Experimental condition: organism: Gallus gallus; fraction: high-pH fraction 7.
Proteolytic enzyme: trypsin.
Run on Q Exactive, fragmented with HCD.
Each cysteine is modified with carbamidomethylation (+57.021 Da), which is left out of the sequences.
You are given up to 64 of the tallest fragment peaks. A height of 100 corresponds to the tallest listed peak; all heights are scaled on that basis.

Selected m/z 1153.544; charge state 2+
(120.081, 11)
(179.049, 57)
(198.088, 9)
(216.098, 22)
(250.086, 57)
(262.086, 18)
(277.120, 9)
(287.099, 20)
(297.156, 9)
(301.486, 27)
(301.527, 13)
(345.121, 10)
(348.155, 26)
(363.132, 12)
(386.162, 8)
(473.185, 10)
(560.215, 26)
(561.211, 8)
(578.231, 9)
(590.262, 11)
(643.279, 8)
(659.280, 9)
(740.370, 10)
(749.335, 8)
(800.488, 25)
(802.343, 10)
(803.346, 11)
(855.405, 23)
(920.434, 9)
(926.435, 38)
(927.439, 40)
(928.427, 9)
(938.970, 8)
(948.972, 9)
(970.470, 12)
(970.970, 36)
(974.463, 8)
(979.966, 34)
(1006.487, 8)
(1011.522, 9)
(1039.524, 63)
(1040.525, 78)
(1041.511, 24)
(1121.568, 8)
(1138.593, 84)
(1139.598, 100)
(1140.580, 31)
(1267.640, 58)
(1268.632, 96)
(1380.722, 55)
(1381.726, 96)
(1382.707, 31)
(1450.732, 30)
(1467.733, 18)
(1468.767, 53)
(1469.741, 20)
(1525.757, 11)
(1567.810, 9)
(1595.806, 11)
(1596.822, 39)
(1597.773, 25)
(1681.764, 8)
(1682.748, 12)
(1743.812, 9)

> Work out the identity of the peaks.
120.081 [F immonium] | 179.049 [y1] | 198.088 [internal SGA-H2O] | 216.098 [internal SGA] | 250.086 [y2] | 277.120 [b2] | 345.121 [internal M[Oxidation]NT-H2O] | 348.155 [b3] | 363.132 [internal M[Oxidation]NT] | 740.370 [b7] | 855.405 [b8] | 920.434 [b18-NH3^2] | 926.435 [b9] | 927.439 [b9+i] | 970.470 [b19-H2O^2] | 970.970 [b19-NH3^2] | 979.966 [y19^2] | 1006.487 [y20-H2O^2] | 1011.522 [a10] | 1039.524 [b10] | 1040.525 [b10+i] | 1138.593 [b11] | 1139.598 [b11+i] | 1267.640 [b12] | 1380.722 [b13] | 1467.733 [b14] | 1567.810 [a16] | 1595.806 [b16]

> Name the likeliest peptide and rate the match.
- FEALAAHDALVELSGAM[Oxidation]NTVAC (confidence 99%)

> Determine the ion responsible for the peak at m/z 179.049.
m/z 179.049 represents y1, namely the last residue (C), charge 1+.

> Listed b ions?
b2, b3, b7, b8, b9, b10, b11, b12, b13, b14 and b16.

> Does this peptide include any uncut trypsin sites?
No missed cleavages.